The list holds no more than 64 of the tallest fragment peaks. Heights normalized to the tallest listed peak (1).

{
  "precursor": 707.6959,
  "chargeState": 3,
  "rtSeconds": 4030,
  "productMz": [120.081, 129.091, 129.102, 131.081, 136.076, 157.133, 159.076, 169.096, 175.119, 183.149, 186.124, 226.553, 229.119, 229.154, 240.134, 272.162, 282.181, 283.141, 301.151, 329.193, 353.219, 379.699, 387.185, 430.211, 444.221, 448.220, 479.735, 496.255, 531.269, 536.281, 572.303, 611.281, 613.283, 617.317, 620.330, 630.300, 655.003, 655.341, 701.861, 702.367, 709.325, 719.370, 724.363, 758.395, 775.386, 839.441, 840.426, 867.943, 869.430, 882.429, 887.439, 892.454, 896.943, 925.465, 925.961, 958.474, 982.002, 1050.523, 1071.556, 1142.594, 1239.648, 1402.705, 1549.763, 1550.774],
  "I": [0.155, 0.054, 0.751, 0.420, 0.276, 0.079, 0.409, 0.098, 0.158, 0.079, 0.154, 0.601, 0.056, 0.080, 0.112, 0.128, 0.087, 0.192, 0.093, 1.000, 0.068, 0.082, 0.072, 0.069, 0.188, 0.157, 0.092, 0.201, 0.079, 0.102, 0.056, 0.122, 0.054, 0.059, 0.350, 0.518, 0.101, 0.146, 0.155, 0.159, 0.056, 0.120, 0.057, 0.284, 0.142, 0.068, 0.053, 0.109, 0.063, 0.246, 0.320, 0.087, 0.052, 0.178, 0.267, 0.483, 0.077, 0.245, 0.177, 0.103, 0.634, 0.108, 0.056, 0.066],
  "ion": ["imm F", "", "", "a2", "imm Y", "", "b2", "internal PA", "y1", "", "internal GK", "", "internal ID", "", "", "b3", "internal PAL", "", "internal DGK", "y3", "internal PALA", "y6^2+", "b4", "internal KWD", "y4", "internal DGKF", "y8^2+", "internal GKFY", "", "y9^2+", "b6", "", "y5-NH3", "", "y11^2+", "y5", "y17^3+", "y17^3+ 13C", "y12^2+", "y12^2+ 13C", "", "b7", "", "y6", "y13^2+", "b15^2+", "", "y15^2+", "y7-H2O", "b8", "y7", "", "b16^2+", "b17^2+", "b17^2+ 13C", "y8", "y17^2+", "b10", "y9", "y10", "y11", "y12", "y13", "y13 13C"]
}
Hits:
  SAIDGKFYPALAEKWDGPR	99%
Calculated mass: 2120.0691 Da | Precursor error: -1.5 ppm | Bond coverage: 16 of 18 | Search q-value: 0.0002 | From protein: Peptide ABC transporter substrate-binding protein (CBS1_06675, A0ABX5QSF3)

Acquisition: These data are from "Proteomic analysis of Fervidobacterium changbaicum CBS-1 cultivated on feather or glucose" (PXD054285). Material from Fervidobacterium changbaicum was analysed. Recorded for this sample: strain: CBS-1; genome: CP026721. The proteins were cleaved with trypsin. MS/MS acquired on Orbitrap Exploris 480.